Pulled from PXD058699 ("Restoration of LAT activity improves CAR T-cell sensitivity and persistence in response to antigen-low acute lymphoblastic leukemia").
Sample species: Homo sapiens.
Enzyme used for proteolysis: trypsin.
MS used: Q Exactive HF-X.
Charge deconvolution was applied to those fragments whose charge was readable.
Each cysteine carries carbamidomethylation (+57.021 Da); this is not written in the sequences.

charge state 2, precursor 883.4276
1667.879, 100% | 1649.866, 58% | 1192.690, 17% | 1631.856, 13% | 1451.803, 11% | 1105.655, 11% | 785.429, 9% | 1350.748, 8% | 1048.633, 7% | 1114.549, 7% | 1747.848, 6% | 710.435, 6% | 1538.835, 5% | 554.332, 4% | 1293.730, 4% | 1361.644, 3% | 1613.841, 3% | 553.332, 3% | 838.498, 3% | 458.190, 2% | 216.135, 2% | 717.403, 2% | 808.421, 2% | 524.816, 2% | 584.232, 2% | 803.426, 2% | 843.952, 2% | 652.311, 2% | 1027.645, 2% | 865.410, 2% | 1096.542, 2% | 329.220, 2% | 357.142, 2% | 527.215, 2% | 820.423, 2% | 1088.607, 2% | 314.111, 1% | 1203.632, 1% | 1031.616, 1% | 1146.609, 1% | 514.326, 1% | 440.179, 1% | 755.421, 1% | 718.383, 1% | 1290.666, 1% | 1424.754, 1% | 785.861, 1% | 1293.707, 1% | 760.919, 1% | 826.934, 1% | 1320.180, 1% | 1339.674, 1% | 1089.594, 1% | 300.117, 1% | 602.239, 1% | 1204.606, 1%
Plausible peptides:
1. ESTGTSGPLQRPQLS[+79.9663]K (secure, 99%)
Modifications: phosphorylation on S15; Monoisotopic mass: 1764.8407 Da; Precursor mass error: -0.1 ppm; Share of listed intensity explained: 33%; Cleavages seen: 7 of 15; Protein match: Non-homologous end-joining factor 1 (NHEJ1, Q9H9Q4); Residues: 273-288; Neutral mass: 1764.841 Da; Residues whose order the peaks leave open: E1-T5, P8-Q10, P12-Q13, S15-K16
Ions assigned:
1667.879, 100% "n/a" | 1649.866, 58% "n/a" | 1192.690, 17% "y11-98" | 1631.856, 13% "n/a" | 1451.803, 11% "y14-98" | 1105.655, 11% "y10-98" | 785.429, 9% "n/a" | 1350.748, 8% "y13-98" | 1048.633, 7% "y9-98" | 1114.549, 7% "b11" | 1747.848, 6% "n/a" | 710.435, 6% "y6-98" | 1538.835, 5% "y15-98" | 554.332, 4% "y5-98" | 1293.730, 4% "y12-98" | 1361.644, 3% "n/a" | 1613.841, 3% "n/a" | 553.332, 3% "y10-98^2+" | 838.498, 3% "y7-98" | 458.190, 2% "b5-18" | 216.135, 2% "y2-98" | 717.403, 2% "n/a" | 808.421, 2% "y6" | 524.816, 2% "y9-98^2+" | 584.232, 2% "n/a" | 803.426, 2% "n/a" | 843.952, 2% "n/a" | 652.311, 2% "y5" | 1027.645, 2% "n/a" | 865.410, 2% "n/a" | 1096.542, 2% "b11-18" | 329.220, 2% "y3-98" | 357.142, 2% "b4-18" | 527.215, 2% "n/a" | 820.423, 2% "n/a" | 1088.607, 2% "n/a" | 314.111, 1% "y2" | 1203.632, 1% "y10" | 1031.616, 1% "n/a" | 1146.609, 1% "y9" | 514.326, 1% "n/a" | 440.179, 1% "n/a" | 755.421, 1% "n/a" | 718.383, 1% "n/a" | 1290.666, 1% "y11" | 1424.754, 1% "n/a" | 785.861, 1% "n/a" | 1293.707, 1% "n/a" | 760.919, 1% "n/a" | 826.934, 1% "n/a" | 1320.180, 1% "n/a" | 1339.674, 1% "b13" | 1089.594, 1% "n/a" | 300.117, 1% "b3-18" | 602.239, 1% "b7-18" | 1204.606, 1% "n/a"